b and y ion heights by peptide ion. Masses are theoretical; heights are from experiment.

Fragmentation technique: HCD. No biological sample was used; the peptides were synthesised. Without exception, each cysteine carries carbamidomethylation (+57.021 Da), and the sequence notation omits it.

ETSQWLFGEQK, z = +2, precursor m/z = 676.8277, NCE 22
147.113=11.0 [y1]
231.098=15.0 [b2]
275.171=16.0 [y2]
318.130=2.0 [b3]
404.214=8.0 [y3]
446.188=11.0 [b4]
461.235=76.0 [y4]
518.267=7.0 [y8^2]
561.783=23.0 [y9^2]
608.304=100.0 [y5]
612.306=6.0 [y10^2]
632.267=13.0 [b5]
721.388=77.0 [y6]
745.352=14.0 [b6]
892.420=9.0 [b7]
907.467=71.0 [y7]
949.441=2.0 [b8]
1035.526=10.0 [y8]
1078.484=4.0 [b9]
1122.558=29.0 [y9]
1206.543=3.0 [b10]

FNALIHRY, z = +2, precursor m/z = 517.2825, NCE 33
182.081=10.0 [y1]
262.119=75.0 [b2]
294.666=6.0 [y4^2]
333.156=54.0 [b3]
338.182=18.0 [y2]
351.208=7.0 [y5^2]
386.727=15.0 [y6^2]
443.748=10.0 [y7^2]
446.240=6.0 [b4]
475.241=75.0 [y3]
588.325=100.0 [y4]
696.383=2.0 [b6]
701.409=63.0 [y5]
772.446=86.0 [y6]
886.489=33.0 [y7]

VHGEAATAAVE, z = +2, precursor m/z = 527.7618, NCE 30
148.060=37.0 [y1]
237.135=3.0 [b2]
247.129=35.0 [y2]
318.166=2.0 [y3]
333.664=3.0 [b7^2]
369.182=28.0 [b8^2]
404.701=16.0 [b9^2]
423.199=3.0 [b4]
494.236=4.0 [b5]
565.273=8.0 [b6]
666.321=13.0 [b7]
737.358=42.0 [b8]
808.395=100.0 [b9]
907.463=11.0 [b10]

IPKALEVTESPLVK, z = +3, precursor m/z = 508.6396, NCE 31
147.113=18.0 [y1]
211.144=14.0 [b2]
228.663=4.0 [y4^2]
246.181=15.0 [y2]
272.179=1.0 [y5^2]
326.705=6.0 [b6^2]
339.239=3.0 [b3]
359.265=5.0 [y3]
376.239=3.0 [b7^2]
387.224=12.0 [y7^2]
410.276=12.0 [b4]
426.763=1.0 [b8^2]
456.318=41.0 [y4]
523.360=6.0 [b5]
543.350=67.0 [y5]
583.327=1.0 [b11^2]
652.403=62.0 [b6]
657.387=16.0 [y12^2]
672.393=67.0 [y6]
705.914=79.0 [y13^2]
751.471=27.0 [b7]
773.440=100.0 [y7]
852.519=3.0 [b8]
872.509=19.0 [y8]
1001.551=11.0 [y9]
1114.635=7.0 [y10]
1165.646=3.0 [b11]
1185.672=15.0 [y11]

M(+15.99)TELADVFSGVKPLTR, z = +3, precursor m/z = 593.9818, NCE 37
175.119=18.0 [y1]
243.655=2.0 [y4^2]
249.090=50.0 [b2]
276.167=5.0 [y2]
307.703=5.0 [y5^2]
378.133=17.0 [b3]
385.748=9.0 [y7^2]
389.251=4.0 [y3]
429.264=31.0 [y8^2]
486.303=100.0 [y4]
491.217=3.0 [b4]
502.798=43.0 [y9^2]
552.332=22.0 [y10^2]
562.254=1.0 [b5]
609.846=22.0 [y11^2]
614.398=37.0 [y5]
645.364=30.0 [y12^2]
677.281=2.0 [b6]
701.906=10.0 [y13^2]
713.467=11.0 [y6]
766.428=4.0 [y14^2]
770.488=40.0 [y7]
857.520=67.0 [y8]
1004.589=51.0 [y9]
1103.657=9.0 [y10]
1218.684=10.0 [y11]
1289.721=7.0 [y12]

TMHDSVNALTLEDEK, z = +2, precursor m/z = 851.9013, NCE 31
147.113=14.0 [y1]
233.095=2.0 [b2]
276.155=31.0 [y2]
370.154=38.0 [b3]
391.182=26.0 [y3]
428.685=2.0 [b8^2]
485.181=22.0 [b4]
520.225=26.0 [y4]
535.750=3.0 [b10^2]
572.213=14.0 [b5]
633.309=24.0 [y5]
671.282=11.0 [b6]
734.357=35.0 [y6]
735.857=100.0 [y13^2]
785.325=10.0 [b7]
801.377=7.0 [y14^2]
847.441=17.0 [y7]
856.362=22.0 [b8]
918.478=14.0 [y8]
969.446=13.0 [b9]
1032.521=33.0 [y9]
1070.494=8.0 [b10]
1131.589=12.0 [y10]
1183.578=2.0 [b11]
1218.621=33.0 [y11]
1312.620=3.0 [b12]
1333.648=41.0 [y12]
1427.647=4.0 [b13]
1470.707=11.0 [y13]
1556.690=1.0 [b14]

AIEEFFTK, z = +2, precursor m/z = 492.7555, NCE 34
147.113=19.0 [y1]
185.128=38.0 [b2]
248.160=46.0 [y2]
314.171=2.0 [b3]
395.229=37.0 [y3]
542.297=30.0 [y4]
671.340=22.0 [y5]
800.383=100.0 [y6]
913.467=3.0 [y7]

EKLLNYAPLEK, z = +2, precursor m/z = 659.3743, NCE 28
147.113=29.0 [y1]
258.145=42.0 [b2]
276.155=22.0 [y2]
371.229=42.0 [b3]
484.313=19.0 [b4]
486.292=100.0 [y4]
557.329=34.0 [y5]
594.853=14.0 [y10^2]
720.393=32.0 [y6]
834.436=62.0 [y7]
947.520=74.0 [y8]
1060.604=62.0 [y9]
1171.636=9.0 [b10]

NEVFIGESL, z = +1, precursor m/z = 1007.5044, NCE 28
219.134=7.0 [y2]
244.093=37.0 [b2]
343.161=100.0 [b3]
348.177=2.0 [y3]
405.198=6.0 [y4]
490.230=71.0 [b4]
518.282=19.0 [y5]
603.314=17.0 [b5]
660.335=6.0 [b6]
665.350=18.0 [y6]
764.419=3.0 [y7]
789.378=7.0 [b7]
876.410=3.0 [b8]

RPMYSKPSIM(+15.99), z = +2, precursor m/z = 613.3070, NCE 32
166.053=61.0 [y1]
254.161=2.0 [b2]
279.137=22.0 [y2]
366.169=3.0 [y3]
385.202=4.0 [b3]
430.726=12.0 [b7^2]
463.222=41.0 [y4]
474.242=14.0 [b8^2]
530.784=25.0 [b9^2]
548.265=12.0 [b4]
635.297=23.0 [b5]
763.392=100.0 [b6]
947.477=14.0 [b8]
972.453=2.0 [y8]
1060.561=11.0 [b9]
1069.506=4.0 [y9]